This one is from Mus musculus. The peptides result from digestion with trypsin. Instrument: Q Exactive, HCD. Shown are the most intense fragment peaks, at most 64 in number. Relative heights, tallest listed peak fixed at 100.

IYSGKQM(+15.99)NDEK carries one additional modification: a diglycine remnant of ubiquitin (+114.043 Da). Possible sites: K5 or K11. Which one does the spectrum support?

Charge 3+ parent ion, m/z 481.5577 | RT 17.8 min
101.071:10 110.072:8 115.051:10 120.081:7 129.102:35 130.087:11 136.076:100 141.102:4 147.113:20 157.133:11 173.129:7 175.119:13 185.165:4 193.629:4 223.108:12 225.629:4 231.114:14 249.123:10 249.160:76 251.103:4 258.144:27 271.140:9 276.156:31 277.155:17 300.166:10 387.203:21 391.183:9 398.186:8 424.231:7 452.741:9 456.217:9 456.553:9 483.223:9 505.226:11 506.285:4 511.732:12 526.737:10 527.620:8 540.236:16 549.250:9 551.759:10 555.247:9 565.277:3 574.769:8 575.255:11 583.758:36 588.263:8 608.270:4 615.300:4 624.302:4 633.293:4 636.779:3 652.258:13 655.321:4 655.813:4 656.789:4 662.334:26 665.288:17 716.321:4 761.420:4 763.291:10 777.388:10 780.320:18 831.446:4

The fragment evidence, y1 at 147.113, y2 at 276.156 and y6 at 780.320, agrees with K5 but not with K11. Modified at K5: IYSGK(+114.04)QM(+15.99)NDEK.

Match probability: 99%
Matched peaks: 147.113 -> y1; 276.156 -> y2; 391.183 -> y3; 505.226 -> y4; 652.258 -> y5; 780.320 -> y6; 511.732 -> y7^2; 583.758 -> y9^2; 665.288 -> y10^2; 277.155 -> b2; 129.102 -> y1-H2O; 130.087 -> y1-NH3; 258.144 -> y2-H2O; 588.263 -> y5-CH4SO; 716.321 -> y6-CH4SO; 763.291 -> y6-NH3; 551.759 -> y9-CH4SO^2; 633.293 -> y10-CH4SO^2; 387.203 -> b6-H2O^2; 575.255 -> b9-H2O^2; 249.160 -> a2; 223.108 -> int. YS-CO; 251.103 -> int. YS; 300.166 -> int. GK(+114.04); 101.071 -> imm Q; 136.076 -> imm Y